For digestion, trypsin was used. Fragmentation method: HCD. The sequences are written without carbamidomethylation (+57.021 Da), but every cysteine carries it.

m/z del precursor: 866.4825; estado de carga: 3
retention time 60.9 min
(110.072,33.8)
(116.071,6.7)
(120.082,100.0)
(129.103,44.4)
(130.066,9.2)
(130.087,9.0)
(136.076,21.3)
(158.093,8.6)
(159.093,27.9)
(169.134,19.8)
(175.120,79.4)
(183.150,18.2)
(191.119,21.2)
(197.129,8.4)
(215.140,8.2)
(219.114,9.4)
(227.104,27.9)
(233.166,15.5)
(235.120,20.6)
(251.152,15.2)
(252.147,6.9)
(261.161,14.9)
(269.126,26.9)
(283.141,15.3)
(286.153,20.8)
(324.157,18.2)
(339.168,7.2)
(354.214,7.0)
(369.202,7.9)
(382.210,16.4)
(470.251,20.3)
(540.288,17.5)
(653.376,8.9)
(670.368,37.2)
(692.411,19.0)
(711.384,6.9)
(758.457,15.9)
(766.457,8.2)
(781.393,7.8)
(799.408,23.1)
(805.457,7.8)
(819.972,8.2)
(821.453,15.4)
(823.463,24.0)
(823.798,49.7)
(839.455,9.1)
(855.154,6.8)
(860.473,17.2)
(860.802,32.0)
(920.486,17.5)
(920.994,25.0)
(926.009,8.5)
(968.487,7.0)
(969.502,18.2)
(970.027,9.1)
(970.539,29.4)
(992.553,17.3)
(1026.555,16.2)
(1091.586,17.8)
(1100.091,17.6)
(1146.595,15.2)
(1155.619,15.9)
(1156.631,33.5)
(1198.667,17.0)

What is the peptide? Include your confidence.
ERLFLVYAKQWWREYLQIR, probability 0.99

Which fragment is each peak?
y1 = 175.120, y5 = 692.411, y6 = 821.453, y13++ = 920.486, y14++ = 970.027, y15++ = 1026.555, y16++ = 1100.091, y17++ = 1156.631, y18+++ = 823.463, b2 = 286.153, b6 = 758.457, b8 = 992.553, b16++ = 1091.586, b17++ = 1155.619, y1-NH3 = 158.093, y8-NH3 = 1146.595, b2-NH3 = 269.126, b3-NH3 = 382.210, b3-H2O++ = 191.119, p-H2O+++ = 860.473, p-NH3+++ = 860.802, int. LF-CO = 233.166, int. LF = 261.161, immonium F = 120.082, immonium Y = 136.076, immonium W = 159.093, y18+++ isotope = 823.798, y13++ isotope = 920.994